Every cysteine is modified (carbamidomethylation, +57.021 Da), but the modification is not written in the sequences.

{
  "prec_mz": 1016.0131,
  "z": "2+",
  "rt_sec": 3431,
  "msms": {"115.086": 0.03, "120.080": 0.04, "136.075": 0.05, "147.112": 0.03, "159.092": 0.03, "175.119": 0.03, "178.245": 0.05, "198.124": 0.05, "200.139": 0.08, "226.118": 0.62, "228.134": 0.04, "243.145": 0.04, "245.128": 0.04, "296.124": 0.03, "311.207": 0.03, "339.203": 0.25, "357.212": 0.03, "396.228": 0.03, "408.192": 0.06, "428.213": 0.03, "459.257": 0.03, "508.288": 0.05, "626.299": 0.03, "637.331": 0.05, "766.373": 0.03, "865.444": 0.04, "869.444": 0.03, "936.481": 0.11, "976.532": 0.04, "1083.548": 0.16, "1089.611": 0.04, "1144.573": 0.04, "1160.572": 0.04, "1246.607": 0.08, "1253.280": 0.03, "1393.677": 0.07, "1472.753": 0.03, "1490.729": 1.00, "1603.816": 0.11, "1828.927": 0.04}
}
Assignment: TTPQLPFYFAVEEYVAR (confidence 99%)
Mods: none; Elemental formula: C97H139N21O27; Calculated monoisotopic mass: 2030.0149 Da; Precursor mass error: -1.6 ppm; Cleavages seen: 12 of 16; Protein match: Lipoyl synthase (lipA, A0A2M8TQ23); Position in protein: 11-27; Protein's organism: Prevotella intermedia; Precursor neutral mass: 2030.012 Da; Order not shown by the fragments: P3-Q4, Y14-A16
Fragment assignments:
  120.080 imm(F)
  136.075 imm(Y)
  175.119 y1
  198.124 int(PQ-CO)
  226.118 int(PQ)
  245.128 int(PF)
  339.203 int(PQL)
  408.192 int(PFY)
  428.213 b4
  508.288 y4
  626.299 int(PFYFA)
  637.331 y5
  766.373 y6
  865.444 y7
  936.481 y8
  1083.548 y9
  1246.607 y10
  1393.677 y11
  1490.729 y12
  1603.816 y13
  1828.927 y15

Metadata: The material is from Prevotella intermedia ATCC 25611 = DSM 20706. Experimental condition: strain: ATCC 25611; medium: brain-heart infusion and tryptic soy broth with hemin, vitamin K and cysteine; time: 24 h growth. The protein sample was treated with trypsin for digestion. Data acquired on Orbitrap Fusion Lumos.